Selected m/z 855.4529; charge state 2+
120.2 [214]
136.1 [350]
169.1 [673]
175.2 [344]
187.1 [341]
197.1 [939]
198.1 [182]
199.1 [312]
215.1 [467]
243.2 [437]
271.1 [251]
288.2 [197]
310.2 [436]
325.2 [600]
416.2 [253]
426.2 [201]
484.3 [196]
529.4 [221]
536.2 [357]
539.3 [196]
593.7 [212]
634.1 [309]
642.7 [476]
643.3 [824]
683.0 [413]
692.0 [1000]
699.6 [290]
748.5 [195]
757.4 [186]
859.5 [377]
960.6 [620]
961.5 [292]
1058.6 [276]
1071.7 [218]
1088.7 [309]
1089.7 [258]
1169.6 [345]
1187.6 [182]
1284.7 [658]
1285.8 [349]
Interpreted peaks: y1 at 175.2 | y2 at 288.2 | y3 at 416.2 | y4 at 529.4 | y5 at 643.3 | y8 at 1058.6 | y9^2+ at 593.7 | y11^2+ at 692.0 | y12^2+ at 748.5 | b2 at 215.1 | y2-NH3 at 271.1 | y7-H3PO4 at 859.5 | y8-H3PO4 at 960.6 | y9-H3PO4 at 1088.7 | y10-H3PO4 at 1187.6 | y11-H3PO4 at 1284.7 | y12-H3PO4^2+ at 699.6 | b2-H2O at 197.1 | b3-H2O at 310.2 | a2 at 187.1 | Imm-F at 120.2 | y8-H3PO4 isotope at 961.5 | y9-H3PO4 isotope at 1089.7
Candidate: ITIPVQTFS[Phospho]NLQIR
Assignment confidence: 0.90
Also possible: ITIPVQT[Phospho]FSNLQIR (0.05)
Localization is not certain.
Theoretical neutral mass: 1708.8913 Da
Backbone bonds with an ion: 9 of 13
Organism: Homo sapiens
Neutral mass: 1708.891 Da
Residues the ladder does not order: I1-T2, P4-V5, T7-S9

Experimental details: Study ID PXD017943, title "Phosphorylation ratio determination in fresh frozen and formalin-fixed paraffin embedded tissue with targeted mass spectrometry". Sample organism: Homo sapiens. Conditions of this sample: material: fresh frozen brain tissue; clinical group: normal brain. Which instrument? Orbitrap Fusion Lumos. Expect fragment mass errors of up to 0.5 m/z.